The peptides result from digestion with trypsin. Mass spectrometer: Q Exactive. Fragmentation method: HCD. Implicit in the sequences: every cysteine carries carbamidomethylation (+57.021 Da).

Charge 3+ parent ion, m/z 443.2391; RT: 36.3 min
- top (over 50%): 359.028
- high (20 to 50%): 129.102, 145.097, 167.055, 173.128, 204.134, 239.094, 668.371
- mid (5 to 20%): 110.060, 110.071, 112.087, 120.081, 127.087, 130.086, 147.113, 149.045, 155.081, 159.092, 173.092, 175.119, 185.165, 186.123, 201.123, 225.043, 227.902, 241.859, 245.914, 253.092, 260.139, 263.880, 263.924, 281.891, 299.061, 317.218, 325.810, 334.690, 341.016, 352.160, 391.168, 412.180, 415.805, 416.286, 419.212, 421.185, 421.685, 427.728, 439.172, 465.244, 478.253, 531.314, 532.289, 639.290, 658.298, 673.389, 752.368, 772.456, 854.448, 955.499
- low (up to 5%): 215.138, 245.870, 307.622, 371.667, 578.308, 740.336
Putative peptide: ATSLTWHDVIGK (very strong)
Mods: none
Cleavages seen: 9 of 11
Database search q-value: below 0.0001
Observed mass: 1326.695 Da
Stretches of unproven order: A1-T2, S3-L4
Peak annotations: 110.071 imm. H, 129.102 y(1)-H2O, 130.086 y(1)-NH3, 145.097 a(2), 147.113 y(1), 155.081 b(2)-H2O, 159.092 imm. W, 173.092 b(2), 186.123 y(2)-H2O, 204.134 y(2), 317.218 y(3), 334.690 y(6)(2+), 352.160 HDV internal, 416.286 y(4), 419.212 y(7)-NH3(2+), 427.728 y(7)(2+), 439.172 WHD internal, 465.244 HDVI internal, 478.253 y(8)(2+), 531.314 y(5), 578.308 y(10)(2+), 668.371 y(6), 854.448 y(7), 955.499 y(8)